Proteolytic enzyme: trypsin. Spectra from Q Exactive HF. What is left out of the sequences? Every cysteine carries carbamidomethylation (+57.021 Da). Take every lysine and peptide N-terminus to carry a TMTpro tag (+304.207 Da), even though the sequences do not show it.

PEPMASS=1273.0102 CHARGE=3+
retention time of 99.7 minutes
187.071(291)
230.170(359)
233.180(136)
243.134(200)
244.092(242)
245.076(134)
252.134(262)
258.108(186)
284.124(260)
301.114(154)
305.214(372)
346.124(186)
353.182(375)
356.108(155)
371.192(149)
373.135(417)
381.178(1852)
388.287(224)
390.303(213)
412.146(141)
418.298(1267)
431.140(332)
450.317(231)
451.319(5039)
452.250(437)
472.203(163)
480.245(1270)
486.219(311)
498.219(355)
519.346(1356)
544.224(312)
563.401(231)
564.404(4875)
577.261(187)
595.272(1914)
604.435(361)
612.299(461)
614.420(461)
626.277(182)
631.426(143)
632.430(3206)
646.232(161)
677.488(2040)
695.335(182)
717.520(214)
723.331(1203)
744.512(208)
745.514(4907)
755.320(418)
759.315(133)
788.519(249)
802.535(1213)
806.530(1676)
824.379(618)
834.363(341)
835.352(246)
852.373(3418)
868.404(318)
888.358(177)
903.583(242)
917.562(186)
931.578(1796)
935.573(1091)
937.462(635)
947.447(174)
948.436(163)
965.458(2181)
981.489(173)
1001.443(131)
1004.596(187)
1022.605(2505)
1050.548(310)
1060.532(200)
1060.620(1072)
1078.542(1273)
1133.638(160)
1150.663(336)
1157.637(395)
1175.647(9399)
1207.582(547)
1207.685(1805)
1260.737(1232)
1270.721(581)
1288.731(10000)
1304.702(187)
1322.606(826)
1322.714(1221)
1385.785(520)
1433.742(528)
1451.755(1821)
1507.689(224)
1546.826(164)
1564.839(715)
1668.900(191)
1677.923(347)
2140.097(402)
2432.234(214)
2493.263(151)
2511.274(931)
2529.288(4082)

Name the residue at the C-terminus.
The residue is lysine (K).

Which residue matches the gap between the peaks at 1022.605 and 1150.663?
That is a gap of 128.058, so it matches glutamine (Q) (residue mass 128.059).

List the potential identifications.
LTIIGEEDLPPGEVDQELIEDGQSEEILK
Posterior probability: 0.99

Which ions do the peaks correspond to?
1288.731 -> b9; 1175.647 -> b8; 451.319 -> y1; 745.514 -> b4; 564.404 -> y2; 2529.288 -> y20; 632.430 -> b3; 1022.605 -> y6; 677.488 -> y3; 595.272 -> PPGEVD internal; 381.178 -> PPGE internal; 1451.755 -> y10; 1207.685 -> y8; 931.578 -> b6; 806.530 -> y4; 519.346 -> b2; 480.245 -> PPGEV internal; 418.298 -> b1; 1260.737 -> a9; 1322.714 -> y9; 802.535 -> b5; 935.573 -> y5; 1060.620 -> b7; 2511.274 -> y20-18; 1564.839 -> y11; 1270.721 -> b9-18; 1433.742 -> y10-18; 1385.785 -> b10; 614.420 -> b3-18; 373.135 -> DQE internal; 2140.097 -> b17; 1157.637 -> b8-18; 353.182 -> QEL-18 internal; 305.214 -> cleaved tag; 604.435 -> a3; 498.219 -> PGEVD internal; 1677.923 -> y12; 1150.663 -> y7; 431.140 -> GEED internal; 486.219 -> DQEL internal; 187.071 -> GE internal; 252.134 -> PPG internal; 284.124 -> PGE internal; 788.519 -> y4-18; 903.583 -> a6; 244.092 -> DQ internal; 717.520 -> a4; 2432.234 -> y19; 390.303 -> a1; 243.134 -> EL internal; 1668.900 -> b13; 1004.596 -> y6-18; 1304.702 -> y9-18; 917.562 -> y5-18; 258.108 -> QE internal; 346.124 -> SEE internal; 626.277 -> PGEVDQ internal; 1546.826 -> y11-18; 472.203 -> EVDQ internal; 1133.638 -> y7-17; 301.114 -> DGQ internal; 371.192 -> QEL internal; 245.076 -> ED internal

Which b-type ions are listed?
b1, b2, b3, b4, b5, b6, b7, b8, b9, b10, b13 and b17.

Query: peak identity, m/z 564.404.
The identity of the m/z 564.404 peak is y2: the last 2 residues (LK), charge 1+.

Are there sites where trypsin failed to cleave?
There are none.

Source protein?
3'(2'),5'-bisphosphate nucleotidase 1 (Bpnt1, Q9Z1N4), residues 69 to 97.